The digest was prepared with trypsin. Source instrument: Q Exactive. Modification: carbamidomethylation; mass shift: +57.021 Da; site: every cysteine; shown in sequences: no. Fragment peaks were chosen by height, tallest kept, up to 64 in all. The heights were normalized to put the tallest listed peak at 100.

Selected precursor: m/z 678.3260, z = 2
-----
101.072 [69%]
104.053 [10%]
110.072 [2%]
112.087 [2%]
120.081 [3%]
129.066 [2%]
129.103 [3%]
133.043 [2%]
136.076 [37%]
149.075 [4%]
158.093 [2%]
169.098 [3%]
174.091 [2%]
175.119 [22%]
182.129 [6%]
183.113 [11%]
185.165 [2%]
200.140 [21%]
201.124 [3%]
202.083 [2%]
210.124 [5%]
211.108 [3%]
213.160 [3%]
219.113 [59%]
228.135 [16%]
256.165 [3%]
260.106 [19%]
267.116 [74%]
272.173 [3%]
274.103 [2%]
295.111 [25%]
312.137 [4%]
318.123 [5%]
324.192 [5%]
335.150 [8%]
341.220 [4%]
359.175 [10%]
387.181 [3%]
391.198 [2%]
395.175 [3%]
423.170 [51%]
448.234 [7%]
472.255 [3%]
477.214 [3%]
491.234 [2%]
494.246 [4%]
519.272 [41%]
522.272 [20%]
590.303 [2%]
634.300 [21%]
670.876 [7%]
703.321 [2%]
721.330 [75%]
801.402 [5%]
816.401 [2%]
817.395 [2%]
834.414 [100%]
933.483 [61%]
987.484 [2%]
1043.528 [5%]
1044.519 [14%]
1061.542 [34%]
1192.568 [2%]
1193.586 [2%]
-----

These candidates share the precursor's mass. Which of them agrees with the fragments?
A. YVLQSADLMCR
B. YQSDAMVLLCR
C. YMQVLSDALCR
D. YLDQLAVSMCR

Answer C: YMQVLSDALCR.

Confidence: confident
Identified fragments: 834.414 -> y7; 721.330 -> y6; 267.116 -> a2; 101.072 -> imm. Q; 933.483 -> y8; 423.170 -> b3; 519.272 -> y4; 136.076 -> imm. Y; 1061.542 -> y9; 295.111 -> b2; 175.119 -> y1; 200.140 -> int QV-CO; 634.300 -> y5; 522.272 -> y9-H2O^2+; 260.106 -> int MQ; 228.135 -> int QV; 1044.519 -> y9-NH3; 183.113 -> int LS-H2O; 359.175 -> int MQV; 104.053 -> imm. M; 335.150 -> y2; 448.234 -> y3; 318.123 -> y2-NH3; 1043.528 -> y9-H2O; 341.220 -> int QVL; 201.124 -> int LS; 472.255 -> int MQVL; 213.160 -> int VL; 395.175 -> a3; 133.043 -> imm. C(cam); 817.395 -> y7-NH3; 274.103 -> int SDA; 185.165 -> int VL-CO; 158.093 -> y1-NH3; 112.087 -> imm. R-NH3; 816.401 -> y7-H2O; 703.321 -> y6-H2O